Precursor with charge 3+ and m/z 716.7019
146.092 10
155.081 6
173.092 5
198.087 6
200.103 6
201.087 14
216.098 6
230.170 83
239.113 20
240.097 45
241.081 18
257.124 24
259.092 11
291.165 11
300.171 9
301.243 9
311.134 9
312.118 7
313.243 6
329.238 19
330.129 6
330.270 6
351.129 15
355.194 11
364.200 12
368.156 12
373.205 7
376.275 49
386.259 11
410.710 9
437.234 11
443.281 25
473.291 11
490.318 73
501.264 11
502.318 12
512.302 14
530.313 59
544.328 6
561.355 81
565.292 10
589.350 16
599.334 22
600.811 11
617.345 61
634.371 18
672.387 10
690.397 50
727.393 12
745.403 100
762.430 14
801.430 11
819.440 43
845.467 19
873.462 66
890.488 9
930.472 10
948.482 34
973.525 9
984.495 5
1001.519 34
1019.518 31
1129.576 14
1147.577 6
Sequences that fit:
* (tmt)-VGGSSQQQQAEEEANK(tmt), 99%
Mods: a TMT 6/10/11-plex tag on the N-terminus and a TMT 6/10/11-plex tag on K16; Elemental formula: C82[13C]8H148N24[15N]2O34; Monoisotopic mass: 2147.0860 Da; Error: -1.0 ppm; Bonds covered: 15 of 15; Residues whose order the peaks leave open: none
Fragment ions:
ion	m/z
AE-CO internal	173.092
SQ-H2O internal	198.087
QA internal	200.103
AE internal	201.087
SQ internal	216.098
tag ion	230.170
EE-H2O internal	241.081
QQ internal	257.124
EE internal	259.092
a1	301.243
AEE-H2O internal	312.118
b1	329.238
AEE internal	330.129
y1	376.275
b2	386.259
b3	443.281
y2-NH3	473.291
y2	490.318
a4	502.318
b4-H2O	512.302
b4	530.313
y3-NH3	544.328
y3	561.355
y8-H2O^2	565.292
a5	589.350
b5-H2O	599.334
b5	617.345
y4-H2O	672.387
y4	690.397
b6-H2O	727.393
b6	745.403
y5-H2O	801.430
y5	819.440
a7	845.467
b7	873.462
y6-H2O	930.472
y6	948.482
a8	973.525
b8-NH3	984.495
b8	1001.519
y7	1019.518
b9	1129.576
y8	1147.577

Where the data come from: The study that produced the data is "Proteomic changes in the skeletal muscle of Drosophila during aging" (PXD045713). Source organism: Drosophila melanogaster. Sample details: run type: fraction series; strain: w1118; material: thorax (skeletal muscle), male; mixed conditions: age 1 week and 8 weeks; fraction: 2. Proteins were subjected to digestion with trypsin. Instrument: Orbitrap Fusion; fragmentation: HCD.